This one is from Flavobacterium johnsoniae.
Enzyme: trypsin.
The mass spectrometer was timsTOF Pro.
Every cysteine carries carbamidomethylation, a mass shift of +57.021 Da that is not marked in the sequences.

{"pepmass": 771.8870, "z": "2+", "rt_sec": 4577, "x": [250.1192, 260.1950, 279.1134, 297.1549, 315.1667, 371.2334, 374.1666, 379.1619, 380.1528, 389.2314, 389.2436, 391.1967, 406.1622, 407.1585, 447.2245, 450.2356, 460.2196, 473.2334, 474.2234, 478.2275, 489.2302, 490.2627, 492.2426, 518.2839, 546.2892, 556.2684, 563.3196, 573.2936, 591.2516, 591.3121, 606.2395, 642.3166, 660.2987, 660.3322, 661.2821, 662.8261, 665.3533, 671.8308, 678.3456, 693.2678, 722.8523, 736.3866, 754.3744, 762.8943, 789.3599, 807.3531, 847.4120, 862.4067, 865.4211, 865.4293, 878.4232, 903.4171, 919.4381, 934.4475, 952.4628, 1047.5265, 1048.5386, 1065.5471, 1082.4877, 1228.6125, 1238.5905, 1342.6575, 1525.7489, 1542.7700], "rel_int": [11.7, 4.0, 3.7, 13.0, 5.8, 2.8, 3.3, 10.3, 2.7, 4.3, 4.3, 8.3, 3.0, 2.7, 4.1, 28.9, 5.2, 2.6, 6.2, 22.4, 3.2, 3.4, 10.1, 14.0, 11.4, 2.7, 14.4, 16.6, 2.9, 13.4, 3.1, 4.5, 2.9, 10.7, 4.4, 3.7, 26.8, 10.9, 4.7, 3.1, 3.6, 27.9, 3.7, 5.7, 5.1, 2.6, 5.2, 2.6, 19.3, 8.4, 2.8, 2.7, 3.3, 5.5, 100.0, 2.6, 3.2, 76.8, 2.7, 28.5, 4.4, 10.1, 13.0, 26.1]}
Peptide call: VTNYLSEAFEELK
Probability: 99%
Modifications: none
Molecular formula: C70H107N15O24
Precursor mass error: -1.2 ppm
Order not fixed by the main ion series: V1-T2, L12-K13
Matched peaks: y2 (260.1950); b3-H2O (297.1549); b3 (315.1667); y3-H2O (371.2334); internal TNY (379.1619); y3 (389.2436); internal NYL (391.1967); internal FEE (406.1622); a4 (450.2356); b4-H2O (460.2196); b4 (478.2275); internal TNYL (492.2426); y4 (518.2839); a5 (563.3196); b5 (591.3121); b6-H2O (660.3322); y11-H2O++ (662.8261); y5 (665.3533); y11++ (671.8308); b6 (678.3456); y6 (736.3866); parent-H2O++ (762.8943); y7-H2O (847.4120); y7 (865.4293); b8 (878.4232); y8-H2O (934.4475); y8 (952.4628); y9-H2O (1047.5265); y9-H2O M+1 (1048.5386); y9 (1065.5471); y10 (1228.6125); y11 (1342.6575); parent (1542.7700)